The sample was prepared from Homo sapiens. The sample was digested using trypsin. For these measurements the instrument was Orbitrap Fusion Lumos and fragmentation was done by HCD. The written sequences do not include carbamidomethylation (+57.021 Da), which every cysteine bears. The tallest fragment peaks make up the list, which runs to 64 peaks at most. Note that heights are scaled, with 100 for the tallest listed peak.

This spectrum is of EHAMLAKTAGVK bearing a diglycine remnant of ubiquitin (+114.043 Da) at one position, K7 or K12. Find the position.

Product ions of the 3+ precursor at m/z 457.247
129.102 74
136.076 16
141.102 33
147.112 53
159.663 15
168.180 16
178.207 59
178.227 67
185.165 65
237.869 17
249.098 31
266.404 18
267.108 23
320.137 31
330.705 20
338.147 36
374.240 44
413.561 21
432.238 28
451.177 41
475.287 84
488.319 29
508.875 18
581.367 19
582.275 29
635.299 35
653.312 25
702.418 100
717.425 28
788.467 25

Take y1 at 147.112, y4 at 374.240 and y5 at 475.287: this evidence fits K7 and not K12. Site: K7. Peptide: EHAMLAK[GG]TAGVK.

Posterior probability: 99%
Interpreted peaks:
129.102 y1-H2O
147.112 y1
249.098 b2-H2O
267.108 b2
320.137 b3-H2O
338.147 b3
374.240 y4
451.177 b4-H2O
475.287 y5
582.275 b5
635.299 b6-H2O
653.312 b6
717.425 y6
788.467 y7